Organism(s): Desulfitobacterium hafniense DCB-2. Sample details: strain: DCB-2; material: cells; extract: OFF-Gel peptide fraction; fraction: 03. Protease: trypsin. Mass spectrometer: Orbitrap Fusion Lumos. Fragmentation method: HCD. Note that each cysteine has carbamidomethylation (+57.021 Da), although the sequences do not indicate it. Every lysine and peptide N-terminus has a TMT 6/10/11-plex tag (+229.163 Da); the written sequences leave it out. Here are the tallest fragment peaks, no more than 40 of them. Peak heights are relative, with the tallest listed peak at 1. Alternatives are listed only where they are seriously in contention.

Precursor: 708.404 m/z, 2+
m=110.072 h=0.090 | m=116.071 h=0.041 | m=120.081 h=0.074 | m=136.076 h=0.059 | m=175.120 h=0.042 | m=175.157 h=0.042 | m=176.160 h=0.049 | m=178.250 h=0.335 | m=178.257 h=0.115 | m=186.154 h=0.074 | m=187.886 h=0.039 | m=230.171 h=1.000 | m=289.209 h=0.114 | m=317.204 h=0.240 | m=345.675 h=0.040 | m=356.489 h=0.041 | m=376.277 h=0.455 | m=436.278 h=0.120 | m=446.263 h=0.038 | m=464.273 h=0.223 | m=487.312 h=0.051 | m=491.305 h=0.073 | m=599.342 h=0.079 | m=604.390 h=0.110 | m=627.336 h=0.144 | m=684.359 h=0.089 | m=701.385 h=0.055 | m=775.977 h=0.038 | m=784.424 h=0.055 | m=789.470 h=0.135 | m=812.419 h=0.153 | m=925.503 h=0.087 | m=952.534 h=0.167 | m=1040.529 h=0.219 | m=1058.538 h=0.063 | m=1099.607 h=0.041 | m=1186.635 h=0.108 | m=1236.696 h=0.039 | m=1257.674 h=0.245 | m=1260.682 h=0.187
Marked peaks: 230.171 (intact tag), 376.277 (y1), 317.204 (b1), 464.273 (b2), 1040.529 (b7), 952.534 (y6), 812.419 (b5), 627.336 (b3), 789.470 (y5), 436.278 (a2), 289.209 (a1), 604.390 (y3), 684.359 (b4), 925.503 (b6), 599.342 (a3), 120.081 (immonium F), 491.305 (y2), 136.076 (immonium Y), 784.424 (a5), 1099.607 (y7), 446.263 (b2-H2O)
Suggested sequence: SFYGQLDK
Confidence: 99%
Alternatives: none found
Modifications: only the fixed ones; Chemical formula: C60[13C]8H104N12[15N]2O18; Theoretical neutral mass: 1414.7862 Da; Bond coverage: 7 of 7; Protein's organism: Desulfitobacterium hafniense; Measured neutral mass: 1414.793 Da; Stretches of unproven order: none